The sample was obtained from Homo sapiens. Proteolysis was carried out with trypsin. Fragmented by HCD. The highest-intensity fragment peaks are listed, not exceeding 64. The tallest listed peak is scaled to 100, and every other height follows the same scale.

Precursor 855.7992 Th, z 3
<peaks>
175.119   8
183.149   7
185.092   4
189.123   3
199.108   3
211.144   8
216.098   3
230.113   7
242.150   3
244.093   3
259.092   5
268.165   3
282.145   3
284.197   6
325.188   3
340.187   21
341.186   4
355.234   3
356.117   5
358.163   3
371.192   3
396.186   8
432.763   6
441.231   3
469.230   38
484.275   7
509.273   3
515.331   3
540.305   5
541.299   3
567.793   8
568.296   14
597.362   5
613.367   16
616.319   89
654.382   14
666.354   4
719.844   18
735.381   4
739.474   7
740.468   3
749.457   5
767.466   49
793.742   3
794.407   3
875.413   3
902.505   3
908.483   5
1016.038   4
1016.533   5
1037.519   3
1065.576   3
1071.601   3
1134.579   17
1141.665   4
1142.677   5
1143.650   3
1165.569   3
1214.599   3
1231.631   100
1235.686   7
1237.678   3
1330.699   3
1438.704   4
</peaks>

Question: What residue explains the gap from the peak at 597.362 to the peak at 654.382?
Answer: The gap equals 57.020 and corresponds to glycine (G), which has a residue mass of 57.021.

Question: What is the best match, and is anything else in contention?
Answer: [+42.0106]-LKAELGIPLEEVPPEEINYLTR, almost certain

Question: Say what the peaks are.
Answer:
175.119 y1
666.354 y5
908.483 y7
1037.519 y8
1134.579 y9
567.793 y9 2+
1231.631 y10
616.319 y10 2+
1330.699 y11
284.197 b2
355.234 b3
484.275 b4
597.362 b5
654.382 b6
767.466 b7
432.763 b8 2+
1235.686 b11
1214.599 y10-NH3
749.457 b7-H2O
739.474 a7
183.149 internal IP-CO
211.144 internal IP
259.092 internal EE
268.165 internal GIP
340.187 internal PLE
358.163 internal EEV
371.192 internal AELG
469.230 internal PLEE
568.296 internal PLEEV

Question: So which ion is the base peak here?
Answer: m/z 1231.631 corresponds to y10, i.e. the last 10 residues (PPEEINYLTR), charge 1+.